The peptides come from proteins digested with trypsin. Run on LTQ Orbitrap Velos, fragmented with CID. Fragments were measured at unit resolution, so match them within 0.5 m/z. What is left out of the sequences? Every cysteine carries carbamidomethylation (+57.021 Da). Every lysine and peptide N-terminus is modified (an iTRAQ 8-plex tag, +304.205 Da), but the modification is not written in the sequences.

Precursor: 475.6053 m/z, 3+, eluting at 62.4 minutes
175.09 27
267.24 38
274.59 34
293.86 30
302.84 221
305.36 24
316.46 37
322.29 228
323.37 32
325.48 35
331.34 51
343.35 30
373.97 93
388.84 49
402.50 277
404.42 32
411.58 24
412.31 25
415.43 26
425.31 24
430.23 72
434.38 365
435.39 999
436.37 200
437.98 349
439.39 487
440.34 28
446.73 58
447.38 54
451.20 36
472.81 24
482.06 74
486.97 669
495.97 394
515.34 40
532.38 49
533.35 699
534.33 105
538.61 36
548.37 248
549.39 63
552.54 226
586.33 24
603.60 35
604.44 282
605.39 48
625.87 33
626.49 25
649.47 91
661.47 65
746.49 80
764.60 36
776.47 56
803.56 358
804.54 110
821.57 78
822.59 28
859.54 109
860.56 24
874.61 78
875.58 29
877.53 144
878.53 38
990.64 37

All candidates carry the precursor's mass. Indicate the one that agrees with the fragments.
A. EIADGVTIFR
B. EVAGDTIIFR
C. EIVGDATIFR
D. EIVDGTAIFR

Choice B, EVAGDTIIFR. b and y ion matches: 9 for A, 19 for B, 8 for C and 8 for D.

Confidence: secure, 99%
Fragment ions: y1 at 175.09 | b3^2 at 302.84 | y2 at 322.29 | y6-18^2 at 373.97 | b5^2 at 388.84 | y7-18^2 at 402.50 | b1 at 434.38 | y3 at 435.39 | y3 M+1 at 436.37 | y8-18^2 at 437.98 | b6^2 at 439.39 | y8^2 at 446.73 | b7-18^2 at 486.97 | b7^2 at 495.97 | b2-18 at 515.34 | b2 at 533.35 | b2 M+1 at 534.33 | y4 at 548.37 | y4 M+1 at 549.39 | b8^2 at 552.54 | b3 at 604.44 | b3 M+1 at 605.39 | b9^2 at 625.87 | y5 at 649.47 | b4 at 661.47 | y6-18 at 746.49 | y6 at 764.60 | b5 at 776.47 | y7 at 821.57 | y7 M+1 at 822.59 | b6-18 at 859.54 | b6-18 M+1 at 860.56 | b6 at 877.53 | b6 M+1 at 878.53 | b7 at 990.64